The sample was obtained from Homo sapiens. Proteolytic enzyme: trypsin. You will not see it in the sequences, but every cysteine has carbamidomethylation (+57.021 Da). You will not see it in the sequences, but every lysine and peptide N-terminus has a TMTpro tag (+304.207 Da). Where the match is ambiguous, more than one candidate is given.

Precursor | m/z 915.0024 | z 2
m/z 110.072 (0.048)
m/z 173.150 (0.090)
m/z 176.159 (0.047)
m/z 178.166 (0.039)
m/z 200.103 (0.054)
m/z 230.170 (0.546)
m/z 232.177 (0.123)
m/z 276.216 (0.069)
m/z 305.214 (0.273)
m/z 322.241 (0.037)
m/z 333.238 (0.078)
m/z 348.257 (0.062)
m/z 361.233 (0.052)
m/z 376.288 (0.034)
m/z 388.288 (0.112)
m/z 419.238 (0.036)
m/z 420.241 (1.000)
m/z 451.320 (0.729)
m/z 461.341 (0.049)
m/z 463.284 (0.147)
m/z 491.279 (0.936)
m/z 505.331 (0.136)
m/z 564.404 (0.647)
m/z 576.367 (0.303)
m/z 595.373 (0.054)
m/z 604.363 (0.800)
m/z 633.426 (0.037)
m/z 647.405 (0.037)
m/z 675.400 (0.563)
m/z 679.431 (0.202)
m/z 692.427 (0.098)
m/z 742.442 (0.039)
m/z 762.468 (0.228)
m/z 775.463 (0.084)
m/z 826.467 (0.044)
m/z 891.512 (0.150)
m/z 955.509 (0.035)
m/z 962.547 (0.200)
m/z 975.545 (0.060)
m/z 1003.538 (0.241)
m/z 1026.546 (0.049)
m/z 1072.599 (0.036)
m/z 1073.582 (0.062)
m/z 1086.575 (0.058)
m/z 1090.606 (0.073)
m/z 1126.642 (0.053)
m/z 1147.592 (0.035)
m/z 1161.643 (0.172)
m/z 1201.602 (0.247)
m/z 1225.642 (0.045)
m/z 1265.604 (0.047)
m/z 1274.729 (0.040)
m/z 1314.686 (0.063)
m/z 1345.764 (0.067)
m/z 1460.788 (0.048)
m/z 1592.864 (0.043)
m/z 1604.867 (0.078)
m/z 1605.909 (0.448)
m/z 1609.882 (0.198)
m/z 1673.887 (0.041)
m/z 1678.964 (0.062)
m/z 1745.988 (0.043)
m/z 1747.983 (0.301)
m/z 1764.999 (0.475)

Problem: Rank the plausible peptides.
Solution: {"DAIAQAEM[Oxidation]DLK": 0.99}

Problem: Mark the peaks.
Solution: 200.103 int. AQ, 305.214 whole tag, 420.241 b1, 451.320 y1, 463.284 a2, 491.279 b2, 564.404 y2, 576.367 a3, 604.363 b3, 647.405 a4, 675.400 b4, 679.431 y3, 762.468 y4-CH4SO, 826.467 y4, 891.512 y5-CH4SO, 955.509 y5, 962.547 y6-CH4SO, 975.545 a7, 1003.538 b7, 1026.546 y6, 1086.575 b8-CH4SO, 1090.606 y7-CH4SO, 1161.643 y8-CH4SO, 1201.602 b9-CH4SO, 1225.642 y8, 1265.604 b9, 1274.729 y9-CH4SO, 1314.686 b10-CH4SO, 1345.764 y10-CH4SO

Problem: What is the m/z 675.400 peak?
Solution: For m/z 675.400, the assignment is b4: the first 4 residues (DAIA), charge 1+.